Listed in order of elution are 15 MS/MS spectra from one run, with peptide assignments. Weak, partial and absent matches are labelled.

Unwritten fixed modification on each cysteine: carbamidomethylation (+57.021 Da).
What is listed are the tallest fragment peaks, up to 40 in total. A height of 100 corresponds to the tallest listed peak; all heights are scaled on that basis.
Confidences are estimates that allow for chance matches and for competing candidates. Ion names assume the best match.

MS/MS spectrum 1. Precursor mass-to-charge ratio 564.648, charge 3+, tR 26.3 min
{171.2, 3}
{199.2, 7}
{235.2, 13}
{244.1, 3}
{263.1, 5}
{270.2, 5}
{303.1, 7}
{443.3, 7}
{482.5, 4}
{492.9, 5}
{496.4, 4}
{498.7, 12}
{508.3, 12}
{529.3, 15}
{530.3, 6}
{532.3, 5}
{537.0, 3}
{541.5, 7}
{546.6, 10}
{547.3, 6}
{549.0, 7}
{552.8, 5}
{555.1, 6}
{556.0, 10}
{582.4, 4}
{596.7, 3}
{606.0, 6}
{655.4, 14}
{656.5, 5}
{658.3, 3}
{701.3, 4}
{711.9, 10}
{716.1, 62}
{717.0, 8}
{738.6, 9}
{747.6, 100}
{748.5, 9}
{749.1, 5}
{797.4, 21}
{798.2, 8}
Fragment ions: no ion series assigned
First choice: none found

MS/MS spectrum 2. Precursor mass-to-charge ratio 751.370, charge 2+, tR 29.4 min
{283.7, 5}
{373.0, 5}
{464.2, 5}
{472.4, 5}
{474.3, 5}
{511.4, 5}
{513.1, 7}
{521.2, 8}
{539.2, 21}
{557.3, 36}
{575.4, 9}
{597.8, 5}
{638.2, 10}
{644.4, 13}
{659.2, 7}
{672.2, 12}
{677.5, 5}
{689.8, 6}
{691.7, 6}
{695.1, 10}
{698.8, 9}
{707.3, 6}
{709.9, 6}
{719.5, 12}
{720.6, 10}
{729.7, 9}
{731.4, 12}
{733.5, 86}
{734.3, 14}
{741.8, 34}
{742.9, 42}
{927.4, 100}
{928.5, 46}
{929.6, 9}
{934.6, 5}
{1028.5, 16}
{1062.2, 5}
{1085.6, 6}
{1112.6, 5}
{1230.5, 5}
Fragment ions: y6+ (644.4) | y9+ (927.4) | y9++ (464.2) | y10+ (1028.5) | y12+ (1230.5) | b4+ (373.0) | b5+ (474.3) | b6+ (575.4) | b7+ (672.2) | y11-NH3+ (1112.6) | b6-H2O+ (557.3) | y9+ 13C (928.5)
First choice: AEATTTPN[Deamidated]APAATER
Confidence in the match: more likely than not, 80%
Could also be: none in contention

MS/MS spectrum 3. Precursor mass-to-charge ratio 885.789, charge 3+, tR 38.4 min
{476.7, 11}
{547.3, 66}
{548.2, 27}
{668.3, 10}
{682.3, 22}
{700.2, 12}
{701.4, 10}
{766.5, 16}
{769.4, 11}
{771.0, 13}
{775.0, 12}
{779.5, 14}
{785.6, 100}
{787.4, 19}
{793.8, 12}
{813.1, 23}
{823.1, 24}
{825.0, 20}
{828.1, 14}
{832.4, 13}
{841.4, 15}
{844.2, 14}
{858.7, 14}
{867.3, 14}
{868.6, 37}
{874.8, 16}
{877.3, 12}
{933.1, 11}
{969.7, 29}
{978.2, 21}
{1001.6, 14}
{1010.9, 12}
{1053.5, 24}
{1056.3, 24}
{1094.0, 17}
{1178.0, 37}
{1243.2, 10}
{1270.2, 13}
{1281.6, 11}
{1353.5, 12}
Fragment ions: y5+ (547.3) | y18++ (978.2) | b7+ (700.2) | b10+ (1053.5) | b15++ (813.1) | b16++ (877.3) | b7-H2O+ (682.3) | b16-H2O++ (868.6) | y5+ 13C (548.2)
First choice: TAEPATEKPQLSSRQEAAPDGPFAR via the M+1 peak
Confidence in the match: about even, 45%
Could also be: KGAVIKANSHIDGAVMGEGSDAGPFAR, less likely, 10%
More than one sequence is compatible with the scan.

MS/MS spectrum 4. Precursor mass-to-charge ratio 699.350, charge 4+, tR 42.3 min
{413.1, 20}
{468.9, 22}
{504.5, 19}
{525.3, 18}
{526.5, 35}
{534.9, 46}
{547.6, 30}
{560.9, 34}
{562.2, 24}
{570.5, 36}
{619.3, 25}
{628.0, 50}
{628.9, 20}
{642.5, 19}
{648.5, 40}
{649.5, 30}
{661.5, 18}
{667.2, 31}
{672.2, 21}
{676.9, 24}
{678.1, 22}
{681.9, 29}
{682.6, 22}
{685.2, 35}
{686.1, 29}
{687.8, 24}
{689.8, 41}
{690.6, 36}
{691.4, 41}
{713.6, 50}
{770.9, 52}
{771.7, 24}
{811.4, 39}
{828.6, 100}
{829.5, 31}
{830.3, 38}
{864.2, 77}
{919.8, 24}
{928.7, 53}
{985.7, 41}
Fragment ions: y5+ (547.6) | y6+ (648.5) | y7+ (811.4) | y14++ (770.9) | y15++ (828.6) | y16++ (864.2) | y18++ (985.7) | b9++ (534.9) | b10++ (570.5) | b11++ (628.0) | b12++ (685.2) | b13++ (713.6) | b17-H2O++ or y17-H2O++ (919.8) | y17++ or b17++ (928.7)
First choice: DKRPSIQNEADNGLSN[Deamidated]DKYTVAMAR
Confidence in the match: about even, 45%
Could also be: DKRPSIQNEADN[Deamidated]GLSNDKYTVAMAR, less likely, 30%
The doubt is over which residue is modified.

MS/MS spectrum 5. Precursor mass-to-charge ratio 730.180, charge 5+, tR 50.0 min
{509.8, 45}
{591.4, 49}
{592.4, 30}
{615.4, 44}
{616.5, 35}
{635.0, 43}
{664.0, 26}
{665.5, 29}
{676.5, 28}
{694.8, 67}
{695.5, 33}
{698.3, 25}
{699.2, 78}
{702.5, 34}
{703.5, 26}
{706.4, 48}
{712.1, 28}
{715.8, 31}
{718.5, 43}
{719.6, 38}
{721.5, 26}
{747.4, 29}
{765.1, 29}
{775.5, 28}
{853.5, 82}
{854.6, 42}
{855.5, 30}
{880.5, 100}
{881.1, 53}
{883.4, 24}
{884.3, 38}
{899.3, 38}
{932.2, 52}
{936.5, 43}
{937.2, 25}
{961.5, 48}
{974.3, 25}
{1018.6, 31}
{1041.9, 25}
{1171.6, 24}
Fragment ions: y5+ (591.4) | y6+ (706.4) | y7+ (853.5) | y12++ (664.0) | y18++ (1041.9) | y25+++ (936.5) | b6+ (615.4) | b18+++ (665.5) | y7+ 13C (854.6)
First choice: KTEGAQPKPNDVVTVHYEGRLTDGTVFDSSIER via the M+1 peak
Confidence in the match: highly likely, 90%
Could also be: none in contention
Molecular formula: C157H249N45O55
Calculated monoisotopic mass: 3644.8071 Da
Bonds covered: 8 of 32
Stretches of unproven order: K1-Q6, P7-K8, P9-V15, H16-E18, G19-L21, T22-V26, S29-R33

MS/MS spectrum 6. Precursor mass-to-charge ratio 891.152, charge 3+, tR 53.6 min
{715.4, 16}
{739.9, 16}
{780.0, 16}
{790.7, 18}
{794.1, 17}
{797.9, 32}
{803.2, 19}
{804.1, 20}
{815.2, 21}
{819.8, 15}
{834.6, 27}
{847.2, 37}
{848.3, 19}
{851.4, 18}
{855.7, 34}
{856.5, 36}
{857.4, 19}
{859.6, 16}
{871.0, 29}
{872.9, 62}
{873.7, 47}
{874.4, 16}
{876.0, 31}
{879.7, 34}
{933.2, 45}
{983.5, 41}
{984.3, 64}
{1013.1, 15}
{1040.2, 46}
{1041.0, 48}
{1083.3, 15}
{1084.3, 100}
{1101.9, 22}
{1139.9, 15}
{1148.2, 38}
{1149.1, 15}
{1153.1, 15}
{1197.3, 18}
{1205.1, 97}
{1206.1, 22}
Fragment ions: y14++ (790.7) | y15++ (847.2) | y17++ (933.2) | y18++ (983.5) | y19++ (1040.2) | y22++ (1205.1)
First choice: VYNQSLTATLIEAHGEKQAEQIVK via the M+1 peak
Confidence in the match: less likely, 30%
Could also be: VYNQ[Deamidated]SLTATLIEAHGEKQAEQIVK, less likely, 25%; VYN[Deamidated]QSLTATLIEAHGEKQAEQIVK, less likely, 20%
Either deamidation, or the instrument picked a heavier isotope.

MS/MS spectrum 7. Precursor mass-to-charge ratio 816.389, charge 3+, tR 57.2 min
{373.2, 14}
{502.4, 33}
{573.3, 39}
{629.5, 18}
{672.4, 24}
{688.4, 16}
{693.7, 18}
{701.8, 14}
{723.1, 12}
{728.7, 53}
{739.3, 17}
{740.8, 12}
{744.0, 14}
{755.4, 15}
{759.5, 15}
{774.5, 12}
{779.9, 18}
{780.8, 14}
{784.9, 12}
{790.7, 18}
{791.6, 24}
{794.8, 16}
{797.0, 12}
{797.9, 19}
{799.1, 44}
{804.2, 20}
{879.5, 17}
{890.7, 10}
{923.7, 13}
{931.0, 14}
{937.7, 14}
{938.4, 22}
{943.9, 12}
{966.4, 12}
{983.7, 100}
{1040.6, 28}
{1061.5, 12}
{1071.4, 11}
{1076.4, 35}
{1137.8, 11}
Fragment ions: no ion series assigned
First choice: not identified

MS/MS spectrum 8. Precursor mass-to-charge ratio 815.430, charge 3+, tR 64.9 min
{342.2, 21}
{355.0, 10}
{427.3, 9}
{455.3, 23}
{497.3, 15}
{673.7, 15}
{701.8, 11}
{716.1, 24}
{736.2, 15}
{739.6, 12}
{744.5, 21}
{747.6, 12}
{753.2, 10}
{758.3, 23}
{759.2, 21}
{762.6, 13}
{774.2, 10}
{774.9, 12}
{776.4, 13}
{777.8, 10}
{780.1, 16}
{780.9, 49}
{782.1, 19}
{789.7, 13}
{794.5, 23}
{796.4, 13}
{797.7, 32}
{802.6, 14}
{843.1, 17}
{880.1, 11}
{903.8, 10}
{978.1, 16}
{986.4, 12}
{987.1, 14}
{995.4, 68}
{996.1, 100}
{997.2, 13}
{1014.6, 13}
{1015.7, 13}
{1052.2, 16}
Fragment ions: y14++ (716.1) | y15++ (780.9) | y19++ (995.4) | y20++ (1052.2) | y21+++ (747.6) | b3+ (342.2) | b4+ (455.3) | b9+ (1014.6)
First choice: FGHLPALFMPSGPMVSGLSNKEK
Confidence in the match: more likely than not, 80%
Could also be: none in contention

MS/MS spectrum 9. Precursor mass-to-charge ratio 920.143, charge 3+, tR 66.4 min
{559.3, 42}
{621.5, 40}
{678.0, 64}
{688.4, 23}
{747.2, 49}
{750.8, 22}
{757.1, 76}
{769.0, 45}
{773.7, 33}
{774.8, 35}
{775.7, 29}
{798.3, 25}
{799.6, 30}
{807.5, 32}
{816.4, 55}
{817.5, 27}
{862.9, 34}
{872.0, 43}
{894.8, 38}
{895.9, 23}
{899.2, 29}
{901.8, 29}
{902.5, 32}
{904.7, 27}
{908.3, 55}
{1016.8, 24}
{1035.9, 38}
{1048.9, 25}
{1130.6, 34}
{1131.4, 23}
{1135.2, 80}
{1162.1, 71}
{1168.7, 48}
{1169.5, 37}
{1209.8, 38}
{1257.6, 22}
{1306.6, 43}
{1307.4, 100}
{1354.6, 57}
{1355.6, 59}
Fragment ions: y5+ (559.3) | y6+ (688.4) | y7+ (816.4) | y9+ (1016.8) | b9+ (902.5) | b14++ (750.8) | b15++ (807.5) | b16++ (872.0) | b19++ (1035.9) | b23++ (1257.6) | b24++ (1306.6) | y7-H2O+ or b15-H2O++ (798.3) | y7+ 13C (817.5)
First choice: SVLEAEN[Deamidated]SAEREALLESLQEGQQVK
Confidence in the match: more likely than not, 65%
Could also be: none in contention

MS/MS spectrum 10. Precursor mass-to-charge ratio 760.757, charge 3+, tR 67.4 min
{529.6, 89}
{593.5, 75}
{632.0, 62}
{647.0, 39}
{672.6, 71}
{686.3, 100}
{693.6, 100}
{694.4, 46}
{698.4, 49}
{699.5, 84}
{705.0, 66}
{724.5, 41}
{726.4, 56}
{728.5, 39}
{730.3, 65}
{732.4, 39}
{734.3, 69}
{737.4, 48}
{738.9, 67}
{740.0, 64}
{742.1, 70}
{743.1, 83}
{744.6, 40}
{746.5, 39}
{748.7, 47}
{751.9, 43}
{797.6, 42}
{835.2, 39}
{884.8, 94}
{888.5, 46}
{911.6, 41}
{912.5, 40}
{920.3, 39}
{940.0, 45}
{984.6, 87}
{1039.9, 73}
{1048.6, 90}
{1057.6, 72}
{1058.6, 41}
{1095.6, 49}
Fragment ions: y13++ (686.3) | y18++ (920.3) | y19++ (984.6) | y20++ (1048.6) | b7+ (726.4) | b8+ (797.6)
First choice: ALQQAVDALLAKPDADTLQ[Deamidated]AAR
Confidence in the match: less likely, 35%
Could also be: ALQQ[Deamidated]AVDALLAKPDADTLQAAR, less likely, 5%
The doubt is over which residue is modified.

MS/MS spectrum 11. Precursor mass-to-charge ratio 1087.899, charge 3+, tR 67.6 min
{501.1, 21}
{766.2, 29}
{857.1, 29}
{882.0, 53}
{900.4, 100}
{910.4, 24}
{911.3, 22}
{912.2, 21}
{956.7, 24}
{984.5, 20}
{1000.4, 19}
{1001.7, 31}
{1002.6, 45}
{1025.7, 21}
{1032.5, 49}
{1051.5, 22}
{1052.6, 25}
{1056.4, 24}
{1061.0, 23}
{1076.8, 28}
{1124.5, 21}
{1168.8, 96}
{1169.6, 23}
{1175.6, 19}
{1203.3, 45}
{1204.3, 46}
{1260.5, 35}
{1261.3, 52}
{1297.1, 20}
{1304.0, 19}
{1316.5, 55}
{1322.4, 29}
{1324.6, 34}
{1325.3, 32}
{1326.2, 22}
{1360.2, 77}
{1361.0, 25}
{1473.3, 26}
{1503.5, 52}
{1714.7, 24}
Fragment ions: y9+ (900.4) | y10+ (1001.7) | y10++ (501.1) | y15++ (766.2) | y19++ (1032.5) | y21++ (1124.5) | y23++ (1203.3) | y24++ (1260.5) | y25++ (1324.6) | y26++ (1360.2) | y29++ (1503.5) | y29+++ (1002.6) | y10-NH3+ (984.5) | b9-NH3+ (910.4)
First choice: QQTGQAQNASALYQ[Deamidated]QLLDTSLTPSGKPDTAK
Confidence in the match: less likely, 35%
Could also be: QQTGQAQNASALYQQ[Deamidated]LLDTSLTPSGKPDTAK, less likely, 30%; QQTGQAQN[Deamidated]ASALYQQLLDTSLTPSGKPDTAK, less likely, 15%
The doubt is over which residue is modified.

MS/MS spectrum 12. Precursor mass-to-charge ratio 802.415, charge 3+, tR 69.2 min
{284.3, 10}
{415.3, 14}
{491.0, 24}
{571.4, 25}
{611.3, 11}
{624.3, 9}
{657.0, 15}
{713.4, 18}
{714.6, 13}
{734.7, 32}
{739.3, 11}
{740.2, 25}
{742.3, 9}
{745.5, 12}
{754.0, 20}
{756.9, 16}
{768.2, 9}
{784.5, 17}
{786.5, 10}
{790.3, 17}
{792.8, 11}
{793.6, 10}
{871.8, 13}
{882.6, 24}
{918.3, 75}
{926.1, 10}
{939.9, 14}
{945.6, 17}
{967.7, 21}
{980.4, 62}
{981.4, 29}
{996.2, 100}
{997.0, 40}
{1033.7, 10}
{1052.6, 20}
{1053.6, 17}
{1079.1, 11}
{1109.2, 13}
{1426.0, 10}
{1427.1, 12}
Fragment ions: y8+ (980.4) | y8++ (491.0) | y10++ (611.3) | y13++ (754.0) | y15++ (882.6) | y16++ (918.3) | y17++ (967.7) | y18++ (996.2) | y19++ (1052.6) | y20++ (1109.2) | b4+ (415.3) | b6+ (571.4) | b13++ (657.0) | b14+ (1426.0) | b14++ (713.4) | b3-H2O+ (284.3) | b7-H2O+ (624.3) | y8+ 13C (981.4)
First choice: STLLGVAQEN[Deamidated]GIKIPFECQDGK
Confidence in the match: highly likely, 85%
Could also be: none in contention
Molecular formula: C104H169N27O36S
Calculated monoisotopic mass: 2404.1944 Da
Bonds covered: 10 of 21
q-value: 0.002
Stretches of unproven order: S1-T2, Q8-E9, N10-I12, P15-K22

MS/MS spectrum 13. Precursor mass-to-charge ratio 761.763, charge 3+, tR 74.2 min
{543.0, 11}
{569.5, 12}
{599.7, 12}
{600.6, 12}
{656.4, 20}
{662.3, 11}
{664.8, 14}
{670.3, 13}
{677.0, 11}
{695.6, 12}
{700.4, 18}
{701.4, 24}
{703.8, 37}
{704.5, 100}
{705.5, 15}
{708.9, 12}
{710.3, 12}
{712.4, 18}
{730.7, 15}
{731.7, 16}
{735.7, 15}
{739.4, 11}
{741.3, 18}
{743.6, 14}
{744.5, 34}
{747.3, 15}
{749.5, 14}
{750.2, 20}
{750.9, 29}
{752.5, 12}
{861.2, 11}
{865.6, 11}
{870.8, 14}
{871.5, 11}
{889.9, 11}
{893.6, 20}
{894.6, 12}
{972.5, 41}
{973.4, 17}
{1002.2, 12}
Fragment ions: no ion series assigned
First choice: none found

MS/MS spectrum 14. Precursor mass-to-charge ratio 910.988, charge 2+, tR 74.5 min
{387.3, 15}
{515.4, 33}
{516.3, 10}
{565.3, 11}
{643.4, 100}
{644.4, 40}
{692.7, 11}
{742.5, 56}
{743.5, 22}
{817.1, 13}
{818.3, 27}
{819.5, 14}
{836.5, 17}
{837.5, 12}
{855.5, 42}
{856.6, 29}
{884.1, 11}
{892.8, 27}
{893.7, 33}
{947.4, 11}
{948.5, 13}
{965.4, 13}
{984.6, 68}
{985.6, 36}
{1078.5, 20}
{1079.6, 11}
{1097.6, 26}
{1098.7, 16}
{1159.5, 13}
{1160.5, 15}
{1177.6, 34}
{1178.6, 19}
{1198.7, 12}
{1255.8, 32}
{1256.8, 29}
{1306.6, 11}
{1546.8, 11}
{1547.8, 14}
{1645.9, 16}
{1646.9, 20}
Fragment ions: y3+ (387.3) | y4+ (515.4) | y5+ (643.4) | y6+ (742.5) | y7+ (855.5) | y8+ (984.6) | y9+ (1097.6) | y10+ (1198.7) | y11+ (1255.8) | y12++ (692.7) | b5+ (565.3) | b8+ (836.5) | b9+ (965.4) | b10+ (1078.5) | b11+ (1177.6) | b14+ (1546.8) | b15+ (1645.9) | b8-H2O+ (818.3) | b9-H2O+ (947.4) | b9-NH3+ (948.5) | b11-H2O+ (1159.5) | b11-NH3+ (1160.5) | y4+ 13C (516.3) | y5+ 13C (644.4) | y6+ 13C (743.5) | b8-H2O+ 13C (819.5) | y7+ 13C (856.6) | y8+ 13C (985.6) | b10+ 13C (1079.6) | y9+ 13C (1098.7) | b11+ 13C (1178.6) | y11+ 13C (1256.8)
First choice: ADYSQGTLELVQQLVR via the M+1 peak
Confidence in the match: highly likely, 90%
Could also be: none in contention
Molecular formula: C79H130N22O27
Calculated monoisotopic mass: 1818.9476 Da
Bonds covered: 12 of 15
Stretches of unproven order: A1-S4

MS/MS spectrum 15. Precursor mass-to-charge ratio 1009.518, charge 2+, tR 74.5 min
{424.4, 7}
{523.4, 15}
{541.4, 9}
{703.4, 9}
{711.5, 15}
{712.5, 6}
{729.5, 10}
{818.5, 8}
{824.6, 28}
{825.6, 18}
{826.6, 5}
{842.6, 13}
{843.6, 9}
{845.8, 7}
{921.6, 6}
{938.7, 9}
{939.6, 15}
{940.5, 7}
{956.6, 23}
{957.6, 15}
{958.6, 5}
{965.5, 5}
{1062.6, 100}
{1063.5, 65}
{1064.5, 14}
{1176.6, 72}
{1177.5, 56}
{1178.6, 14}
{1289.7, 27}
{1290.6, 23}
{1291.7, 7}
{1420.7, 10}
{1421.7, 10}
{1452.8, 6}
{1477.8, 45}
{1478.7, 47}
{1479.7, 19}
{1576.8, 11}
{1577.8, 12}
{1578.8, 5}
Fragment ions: y6+ (703.4) | y7+ (818.5) | y8+ (965.5) | y9+ (1062.6) | y10+ (1176.6) | y11+ (1289.7) | y12+ (1420.7) | y13+ (1477.8) | y14+ (1576.8) | y15++ (845.8) | b6+ (541.4) | b8+ (729.5) | b9+ (842.6) | b10+ (956.6) | y17-H2O++ (921.6) | b5-H2O+ (424.4) | b6-H2O+ (523.4) | b8-H2O+ (711.5) | b9-H2O+ (824.6) | b10-H2O+ (938.7) | b10-NH3+ (939.6) | b9-H2O+ 13C (825.6) | b9+ 13C (843.6) | b10-NH3+ 13C (940.5) | b10+ 13C (957.6) | y9+ 13C (1063.5) | y10+ 13C (1177.5) | y11+ 13C (1290.6) | y12+ 13C (1421.7) | y13+ 13C (1478.7) | y14+ 13C (1577.8)
First choice: TGAVLVGMLNPFDDDNIAR
Confidence in the match: highly likely, 90%
Could also be: none in contention
Molecular formula: C87H140N24O29S
Calculated monoisotopic mass: 2016.9939 Da
Bonds covered: 10 of 18
Stretches of unproven order: T1-V4, D14-R19

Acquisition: Label-free quantitative proteomics of the free-living diazotroph Azotobacter chroococcum grown under nitrogen-fixing (diazotrophic) and/or phosphorus-mobilizing conditions. Cells were sampled at matched growth and consumption rates to compare proteome changes between conditions. The dataset was later reanalysed to test how statistical methods affect functional enrichment. Experimental condition: organism: Azotobacter chroococcum; strain: NCIMB 8003; material: cells. Cleaved with trypsin. Measured on Orbitrap Fusion (CID). Expect fragment mass errors of up to 0.5 m/z.